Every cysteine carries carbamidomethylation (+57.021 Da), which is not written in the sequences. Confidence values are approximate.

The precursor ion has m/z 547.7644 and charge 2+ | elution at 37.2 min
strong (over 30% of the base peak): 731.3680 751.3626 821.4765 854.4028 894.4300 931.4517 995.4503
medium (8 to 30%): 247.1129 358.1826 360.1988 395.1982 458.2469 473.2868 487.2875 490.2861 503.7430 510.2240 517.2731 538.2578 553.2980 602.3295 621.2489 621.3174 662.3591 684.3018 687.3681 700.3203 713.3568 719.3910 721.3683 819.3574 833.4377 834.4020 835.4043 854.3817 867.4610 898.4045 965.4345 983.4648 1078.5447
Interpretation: VPM[Oxidation]LQDTM[Oxidation]K, fairly high, 90%
Modifications: oxidation on M3 and oxidation on M8
Chemical formula: C45H79N11O16S2
Theoretical neutral mass: 1093.5148 Da
Precursor mass error: -0.5 ppm
Intensity explained: 34%
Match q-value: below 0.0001
Source protein: Alpha-1,2-galactosyltransferase (gma12, Q09174)
Position in protein: 164-172
Order taken from the database: L4-Q5, T7-K9
Interpreted peaks:
395.1982 y3
510.2240 y4
621.2489 y5-NH3
687.3681 y6-CH4SO
700.3203 b6
751.3626 y6
834.4020 y7-CH4SO
898.4045 y7
931.4517 y8-CH4SO
995.4503 y8

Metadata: Origin (species): Schizosaccharomyces pombe 927. The sample: material: mitochondria; extract: anti-cMyc immunoprecipitate. Digestion protease: trypsin. These spectra were measured on timsTOF Pro.